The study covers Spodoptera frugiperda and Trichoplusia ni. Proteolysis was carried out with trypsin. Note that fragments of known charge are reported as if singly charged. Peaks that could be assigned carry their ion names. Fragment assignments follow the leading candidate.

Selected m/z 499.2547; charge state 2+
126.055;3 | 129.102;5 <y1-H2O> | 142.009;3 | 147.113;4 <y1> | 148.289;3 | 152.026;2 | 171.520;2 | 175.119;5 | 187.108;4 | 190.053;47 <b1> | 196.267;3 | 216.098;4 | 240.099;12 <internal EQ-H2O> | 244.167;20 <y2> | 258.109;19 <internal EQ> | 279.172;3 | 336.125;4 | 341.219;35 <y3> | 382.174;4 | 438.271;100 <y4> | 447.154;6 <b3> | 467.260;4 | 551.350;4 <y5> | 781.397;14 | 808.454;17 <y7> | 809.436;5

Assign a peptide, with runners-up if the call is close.
[+42.0106]-M[+15.9949]EQIPPPK
Confidence: 99%

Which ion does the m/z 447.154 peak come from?
m/z 447.154 is due to b3, that is, the first 3 residues (MEQ), charge 1+.

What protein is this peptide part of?
Spectrin alpha chain isoform X1 (LOC118262349, A0A9R0DVP7, Spodoptera frugiperda), residues 1 to 8; the same sequence is also encoded elsewhere (other genes: 1).

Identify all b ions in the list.
b1 and b3.

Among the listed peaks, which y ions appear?
y1, y2, y3, y4, y5 and y7.